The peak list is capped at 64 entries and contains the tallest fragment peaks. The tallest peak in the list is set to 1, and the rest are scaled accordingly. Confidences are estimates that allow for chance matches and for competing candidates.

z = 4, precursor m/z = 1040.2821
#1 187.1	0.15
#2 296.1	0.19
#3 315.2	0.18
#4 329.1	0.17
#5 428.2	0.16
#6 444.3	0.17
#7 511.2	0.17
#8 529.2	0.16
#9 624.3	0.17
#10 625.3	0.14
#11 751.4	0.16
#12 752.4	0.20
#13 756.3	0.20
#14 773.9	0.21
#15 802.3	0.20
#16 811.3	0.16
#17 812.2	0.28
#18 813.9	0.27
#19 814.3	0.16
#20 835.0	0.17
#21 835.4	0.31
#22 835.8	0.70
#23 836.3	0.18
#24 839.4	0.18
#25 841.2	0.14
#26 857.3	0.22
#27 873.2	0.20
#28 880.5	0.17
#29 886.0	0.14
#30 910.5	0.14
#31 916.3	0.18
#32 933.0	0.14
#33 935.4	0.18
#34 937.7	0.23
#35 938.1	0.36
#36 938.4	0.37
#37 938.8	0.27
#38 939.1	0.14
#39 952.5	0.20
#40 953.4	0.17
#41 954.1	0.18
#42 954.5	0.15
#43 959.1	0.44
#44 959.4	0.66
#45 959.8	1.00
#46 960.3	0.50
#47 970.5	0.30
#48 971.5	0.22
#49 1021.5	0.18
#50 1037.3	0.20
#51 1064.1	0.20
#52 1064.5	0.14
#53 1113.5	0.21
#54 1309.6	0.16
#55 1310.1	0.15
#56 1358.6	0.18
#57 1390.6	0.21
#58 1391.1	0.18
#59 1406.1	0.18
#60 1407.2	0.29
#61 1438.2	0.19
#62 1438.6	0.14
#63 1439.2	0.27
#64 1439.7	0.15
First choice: TIGEQLTNIPSEPPSNQDVIRPWNNPM(+15.99)YAQGHLAILK [high, 90%]
Molecular formula: C184H289N51O57S; Calculated monoisotopic mass: 4157.1004 Da; Backbone bonds with an ion: 7 of 36; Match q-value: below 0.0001; Measured neutral mass: 4157.099 Da
Assigned peaks: a2 or y3^2 = 187.1, y4 = 444.3, b5-18 = 511.2, b5 = 529.2, b6-18 = 624.3, y7 = 751.4, b8-18 = 839.4, b8 = 857.3, b9-18 or b18-18^2 = 952.5, y25^3 = 959.4, b9 = 970.5, b9 isotope = 971.5, y10 = 1113.5, y25^2 = 1438.2

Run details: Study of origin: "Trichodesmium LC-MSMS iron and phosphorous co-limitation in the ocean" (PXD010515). The sample analysed here came from Trichodesmium erythraeum IMS101. Sample details: strain: IMS101. Enzymatic digestion was performed using trypsin. MS instrument: Orbitrap Fusion. Fragments were measured at unit resolution, so match them within 0.5 m/z.